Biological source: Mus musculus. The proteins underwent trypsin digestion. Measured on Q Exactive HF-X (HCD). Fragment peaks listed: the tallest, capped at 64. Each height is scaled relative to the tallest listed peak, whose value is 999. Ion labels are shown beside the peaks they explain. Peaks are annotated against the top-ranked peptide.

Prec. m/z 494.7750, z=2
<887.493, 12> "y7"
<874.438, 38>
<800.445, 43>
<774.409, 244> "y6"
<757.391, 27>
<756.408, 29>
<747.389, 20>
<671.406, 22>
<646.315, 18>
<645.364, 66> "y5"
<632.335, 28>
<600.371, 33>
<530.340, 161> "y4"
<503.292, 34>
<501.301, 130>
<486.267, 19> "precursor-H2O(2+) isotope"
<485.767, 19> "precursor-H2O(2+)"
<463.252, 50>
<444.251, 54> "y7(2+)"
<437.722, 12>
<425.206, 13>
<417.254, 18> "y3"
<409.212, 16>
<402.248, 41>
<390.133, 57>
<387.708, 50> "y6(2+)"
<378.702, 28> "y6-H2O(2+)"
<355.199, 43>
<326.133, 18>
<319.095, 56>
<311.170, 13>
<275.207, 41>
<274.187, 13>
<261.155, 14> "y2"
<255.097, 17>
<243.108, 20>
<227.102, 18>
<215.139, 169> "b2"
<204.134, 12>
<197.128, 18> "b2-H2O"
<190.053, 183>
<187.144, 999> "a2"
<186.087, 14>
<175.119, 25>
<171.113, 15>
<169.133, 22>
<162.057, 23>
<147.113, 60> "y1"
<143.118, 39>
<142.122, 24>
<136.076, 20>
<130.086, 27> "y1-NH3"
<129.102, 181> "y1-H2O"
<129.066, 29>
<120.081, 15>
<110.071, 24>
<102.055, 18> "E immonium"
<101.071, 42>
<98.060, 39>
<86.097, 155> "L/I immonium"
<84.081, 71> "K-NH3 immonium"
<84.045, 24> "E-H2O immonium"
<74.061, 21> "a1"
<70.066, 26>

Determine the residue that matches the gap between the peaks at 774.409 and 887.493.
That is a gap of 113.084, so it matches leucine or isoleucine (L/I) (residue mass 113.084).

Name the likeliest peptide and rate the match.
TIEDLRNK (99%)

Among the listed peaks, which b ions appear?
b2.

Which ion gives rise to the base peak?
The ion at m/z 187.144 is a2, corresponding to the first 2 residues (TI), charge 1+, minus CO.

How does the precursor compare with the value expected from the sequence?
Compared with the calculated m/z (494.7747), the error amounts to +0.5 ppm.

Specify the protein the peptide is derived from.
Keratin, type I cytoskeletal 42 (Krt42, Q6IFX2), residues 147 to 154 (not unique: other genes encoding it, 2).